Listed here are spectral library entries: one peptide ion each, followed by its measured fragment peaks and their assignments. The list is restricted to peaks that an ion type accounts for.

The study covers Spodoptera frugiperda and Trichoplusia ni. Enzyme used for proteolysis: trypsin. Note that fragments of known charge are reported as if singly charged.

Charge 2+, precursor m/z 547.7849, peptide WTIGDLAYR
159.092	100.0% = immonium W
807.435	86.2% = y(7)
694.352	70.8% = y(6)
522.304	69.3% = y(4)
175.119	46.7% = y(1)
908.484	45.4% = y(8)
215.139	22.9% = internal TI
409.220	21.2% = y(3)
136.076	18.2% = immonium Y
270.124	17.7% = b(2)-H2O
197.129	15.0% = internal TI-H2O
260.139	14.9% = a(2)
286.140	14.9% = internal IGD
321.155	14.6% = y(2)-NH3
288.134	13.1% = b(2)
637.331	12.2% = y(5)
187.144	11.7% = internal TI-CO
338.182	11.2% = y(2)
P(correct): 99%

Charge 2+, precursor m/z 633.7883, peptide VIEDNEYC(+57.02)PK
1054.416	100.0% = y(8)
185.165	69.2% = a(2)
404.196	21.1% = y(3)
244.166	20.8% = y(2)
213.160	17.3% = b(2)
567.258	15.0% = y(4)
810.345	14.3% = y(6)
1036.402	13.7% = y(8)-H2O
1167.492	6.6% = y(9)
696.301	3.2% = y(5)
243.133	3.0% = internal IE
488.161	2.6% = internal EDNE
215.139	2.4% = internal IE-CO
P(correct): 99%